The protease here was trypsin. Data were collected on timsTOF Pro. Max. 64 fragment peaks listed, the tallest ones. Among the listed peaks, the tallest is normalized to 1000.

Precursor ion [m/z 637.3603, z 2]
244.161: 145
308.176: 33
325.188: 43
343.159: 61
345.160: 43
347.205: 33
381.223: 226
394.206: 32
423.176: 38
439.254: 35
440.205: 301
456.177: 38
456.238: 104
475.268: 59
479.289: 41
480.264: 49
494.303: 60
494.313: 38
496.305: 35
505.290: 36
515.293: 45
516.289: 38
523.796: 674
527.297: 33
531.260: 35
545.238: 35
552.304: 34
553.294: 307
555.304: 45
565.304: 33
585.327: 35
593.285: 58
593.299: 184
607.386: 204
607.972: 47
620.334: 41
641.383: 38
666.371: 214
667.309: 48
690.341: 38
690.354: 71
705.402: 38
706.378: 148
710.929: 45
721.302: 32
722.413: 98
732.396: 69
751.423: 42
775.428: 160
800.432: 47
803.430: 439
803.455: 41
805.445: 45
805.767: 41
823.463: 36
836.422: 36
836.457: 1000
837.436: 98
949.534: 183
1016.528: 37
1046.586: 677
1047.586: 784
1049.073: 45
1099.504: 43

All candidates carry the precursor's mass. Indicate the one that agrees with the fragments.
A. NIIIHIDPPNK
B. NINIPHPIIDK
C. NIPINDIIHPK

The answer is C. b and y ion matches: 2 for A, 4 for B and 12 for C.

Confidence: near certain, 99%
Fragment ions:
244.16  y2
325.19  b3
343.16  internal IND
381.22  y3
440.21  internal PIND
456.24  internal INDI
475.27  y8 2+
494.31  y4
515.29  y9-NH3 2+
523.80  y9 2+
552.30  b5
553.29  internal PINDI
555.30  b10-H2O 2+
607.39  y5
666.37  internal PINDII
705.40  y6-NH3
722.41  y6
836.46  y7
949.53  y8
1046.59  y9
1047.59  y9 isotope